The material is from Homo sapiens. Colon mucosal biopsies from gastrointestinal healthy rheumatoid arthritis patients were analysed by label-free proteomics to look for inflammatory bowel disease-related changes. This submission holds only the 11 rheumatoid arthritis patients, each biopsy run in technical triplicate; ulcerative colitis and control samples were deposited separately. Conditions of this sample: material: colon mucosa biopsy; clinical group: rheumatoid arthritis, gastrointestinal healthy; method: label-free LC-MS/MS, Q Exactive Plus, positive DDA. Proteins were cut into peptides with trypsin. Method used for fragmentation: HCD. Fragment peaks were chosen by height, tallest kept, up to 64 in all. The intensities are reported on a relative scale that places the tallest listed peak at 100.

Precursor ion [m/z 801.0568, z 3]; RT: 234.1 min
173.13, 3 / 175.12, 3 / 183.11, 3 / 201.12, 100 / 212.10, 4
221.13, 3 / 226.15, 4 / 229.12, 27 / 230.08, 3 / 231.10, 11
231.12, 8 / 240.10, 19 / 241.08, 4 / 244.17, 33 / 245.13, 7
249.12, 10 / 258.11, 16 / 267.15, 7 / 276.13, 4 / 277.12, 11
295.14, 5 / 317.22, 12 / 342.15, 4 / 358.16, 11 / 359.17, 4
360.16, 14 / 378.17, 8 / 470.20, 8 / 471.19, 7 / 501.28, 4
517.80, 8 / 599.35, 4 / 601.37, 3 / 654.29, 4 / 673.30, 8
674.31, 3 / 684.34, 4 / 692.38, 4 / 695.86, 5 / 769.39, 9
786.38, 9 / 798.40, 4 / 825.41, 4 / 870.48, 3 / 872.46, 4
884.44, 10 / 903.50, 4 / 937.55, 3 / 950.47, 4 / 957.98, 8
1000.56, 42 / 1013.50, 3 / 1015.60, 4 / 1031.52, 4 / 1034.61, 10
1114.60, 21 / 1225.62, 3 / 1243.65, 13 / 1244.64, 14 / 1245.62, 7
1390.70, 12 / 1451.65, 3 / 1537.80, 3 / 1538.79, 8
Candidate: DIEQFTEFFENPAFRPDGLK at M+1 [0.90]
Mods: none
Elemental formula: C111H158N26O34
Calculated mass: 2399.1434 Da
Intensity explained: 67%
Source protein: Elongator complex protein 3 (ELP3, Q9H9T3)
Protein's organism: Homo sapiens
Precursor neutral mass: 2400.149 Da (M+1 peak)
Peak labels: a2 at 201.12, internal NP at 212.10, internal FT-CO at 221.13, b2 at 229.12, internal TE at 231.10, internal FT-H2O at 231.12, internal EQ-H2O at 240.10, internal FT at 249.12, internal EQ at 258.11, internal FF-CO at 267.15, internal QF at 276.13, internal EF at 277.12, internal FF at 295.14, y3 at 317.22, b3 at 358.16, internal FTE-H2O at 360.16, internal FTE at 378.17, internal PAFRPD at 684.34, y12++ at 695.86, y13++ at 769.39, y14-NH3++ at 825.41, y15++ at 884.44, y8 at 903.50, y16++ at 957.98, y9 at 1000.56, y17-NH3++ at 1013.50, y10 at 1114.60, y11-H2O at 1225.62, y11 at 1243.65, y12 at 1390.70, y13 at 1537.80